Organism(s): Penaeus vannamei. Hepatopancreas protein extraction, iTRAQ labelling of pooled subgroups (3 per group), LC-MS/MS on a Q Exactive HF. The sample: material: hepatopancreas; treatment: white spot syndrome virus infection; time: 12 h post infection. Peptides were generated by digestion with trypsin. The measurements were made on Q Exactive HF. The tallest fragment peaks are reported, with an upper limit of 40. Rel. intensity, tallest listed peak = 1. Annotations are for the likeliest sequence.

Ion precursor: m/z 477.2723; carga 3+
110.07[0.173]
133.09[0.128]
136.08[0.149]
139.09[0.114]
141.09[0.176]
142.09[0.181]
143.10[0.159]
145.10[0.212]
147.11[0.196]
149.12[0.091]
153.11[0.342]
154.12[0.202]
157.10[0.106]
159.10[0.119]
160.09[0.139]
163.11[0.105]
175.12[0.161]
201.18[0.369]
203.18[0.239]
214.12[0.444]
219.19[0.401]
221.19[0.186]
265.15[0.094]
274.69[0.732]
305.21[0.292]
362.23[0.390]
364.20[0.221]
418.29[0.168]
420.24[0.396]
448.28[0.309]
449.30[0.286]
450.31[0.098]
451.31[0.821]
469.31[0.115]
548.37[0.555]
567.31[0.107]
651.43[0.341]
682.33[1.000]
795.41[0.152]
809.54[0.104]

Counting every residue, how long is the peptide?
The peptide has 7 residues.

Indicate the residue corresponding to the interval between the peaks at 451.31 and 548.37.
Spacing 97.06 -> proline (P), residue mass 97.05.

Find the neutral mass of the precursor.
Evaluating 3 × (m/z − 1.00728) gives 1428.795 Da.

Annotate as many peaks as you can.
y1 = 451.31, y2 = 548.37, y2^2+ = 274.69, b1 = 420.24, b2 = 567.31, b3 = 682.33, b4 = 795.41

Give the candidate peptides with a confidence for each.
[+304.2054]-DFDLSPK[+304.2054]
Estimated confidence: probable
Also possible: nothing close

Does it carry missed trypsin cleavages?
No, none.